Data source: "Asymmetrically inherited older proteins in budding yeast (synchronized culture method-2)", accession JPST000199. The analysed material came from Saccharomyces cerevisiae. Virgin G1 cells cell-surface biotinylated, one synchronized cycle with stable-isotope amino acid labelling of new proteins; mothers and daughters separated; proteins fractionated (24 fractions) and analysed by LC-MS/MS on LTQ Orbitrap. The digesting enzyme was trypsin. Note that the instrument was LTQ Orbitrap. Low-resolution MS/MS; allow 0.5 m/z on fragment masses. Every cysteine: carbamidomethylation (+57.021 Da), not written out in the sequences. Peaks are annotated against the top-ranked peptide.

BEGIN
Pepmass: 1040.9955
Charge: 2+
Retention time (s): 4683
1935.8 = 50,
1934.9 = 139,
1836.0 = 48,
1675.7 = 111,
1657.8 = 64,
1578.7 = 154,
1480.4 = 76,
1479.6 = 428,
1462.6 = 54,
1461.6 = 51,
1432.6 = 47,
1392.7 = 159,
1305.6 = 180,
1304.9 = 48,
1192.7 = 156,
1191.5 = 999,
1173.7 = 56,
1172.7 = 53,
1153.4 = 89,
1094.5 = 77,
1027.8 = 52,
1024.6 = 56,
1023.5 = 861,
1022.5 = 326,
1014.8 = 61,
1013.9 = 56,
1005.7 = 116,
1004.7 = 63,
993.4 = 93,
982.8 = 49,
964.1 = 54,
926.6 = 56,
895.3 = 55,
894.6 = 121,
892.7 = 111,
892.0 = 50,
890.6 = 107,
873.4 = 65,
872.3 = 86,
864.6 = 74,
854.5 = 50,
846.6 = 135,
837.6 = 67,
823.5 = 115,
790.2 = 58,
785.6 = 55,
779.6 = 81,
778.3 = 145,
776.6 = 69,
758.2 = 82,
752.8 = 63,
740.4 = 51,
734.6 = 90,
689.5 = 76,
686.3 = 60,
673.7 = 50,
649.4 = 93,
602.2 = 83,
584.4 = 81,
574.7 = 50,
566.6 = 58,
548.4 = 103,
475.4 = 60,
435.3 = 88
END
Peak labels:
* 649.4 = y(5)
* 778.3 = y(6) +E
* 993.4 = y(8) +TN
* 1094.5 = y(9) +T
* 1191.5 = y(10) +P
* 1305.6 = y(11) +N
* 1392.7 = y(12) +S
* 1479.6 = y(13) +S
* 740.4 = y(13)++
* 1578.7 = y(14) +V
* 846.6 = y(15)++ +I
* 602.2 = b(5)
* 689.5 = b(6) +S
* 776.6 = b(7) +S
* 890.6 = b(8) +N
* 1432.6 = b(13)
* 1675.7 = b(15) +NE
* 1461.6 = y(13)-H2O
* 1462.6 = y(13)-NH3
* 837.6 = y(15)-H2O++
* 584.4 = b(5)-H2O
* 872.3 = b(8)-H2O
* 1657.8 = b(15)-H2O
* 475.4 = a(4)
* 1934.9 = b(17) or y(17)-NH3
* 1480.4 = y(13) isotope
Ranked matches:
1. ELFIVSSNPTTNENECVK | 0.99
Modified residues: only the fixed ones
Elemental formula: C88H141N23O33S
Calculated mass: 2079.9783 Da
Precursor mass error: -0.9 ppm
Intensity explained: 50%
Cleavages seen: 11 of 17
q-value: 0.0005
Source protein: Exportin-T (LOS1, P33418)
Species: Saccharomyces cerevisiae
Precursor neutral mass: 2079.976 Da